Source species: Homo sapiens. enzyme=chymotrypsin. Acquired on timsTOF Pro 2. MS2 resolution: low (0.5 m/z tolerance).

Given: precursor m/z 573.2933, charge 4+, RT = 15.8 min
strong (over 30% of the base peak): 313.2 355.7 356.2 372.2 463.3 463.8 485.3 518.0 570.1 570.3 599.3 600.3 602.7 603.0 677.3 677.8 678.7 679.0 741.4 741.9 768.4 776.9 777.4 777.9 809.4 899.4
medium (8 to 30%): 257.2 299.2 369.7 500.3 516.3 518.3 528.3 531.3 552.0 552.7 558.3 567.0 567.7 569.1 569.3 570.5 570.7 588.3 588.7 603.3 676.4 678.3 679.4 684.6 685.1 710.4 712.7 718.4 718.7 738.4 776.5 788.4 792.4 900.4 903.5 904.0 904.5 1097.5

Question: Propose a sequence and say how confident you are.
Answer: HKDFPIAKGERQSPVDIDTH
Confidence: confident, 99%

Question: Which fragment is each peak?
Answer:
- 257.2: y2+
- 372.2: y3+
- 485.3: y4+
- 600.3: y5+
- 677.3: y12++
- 741.4: y13++
- 776.9: y14++
- 588.7: y16+++
- 718.7: y19+++
- 528.3: b4+
- 313.2: b5++
- 738.4: b6+
- 809.4: b7+
- 903.5: b16++
- 603.0: b16+++
- 679.0: b18+++
- 792.4: b7-NH3+
- 500.3: a4+
- 710.4: a6+
- 569.1: precursor-H2O++++

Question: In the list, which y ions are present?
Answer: y2, y3, y4, y5, y12, y13, y14, y16 and y19.

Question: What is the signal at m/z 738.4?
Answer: The signal at m/z 738.4 is annotated b6+: the first 6 residues (HKDFPI), charge 1+.

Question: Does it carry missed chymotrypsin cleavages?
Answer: No missed sites.

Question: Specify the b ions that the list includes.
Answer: b4, b5, b6, b7, b16 and b18.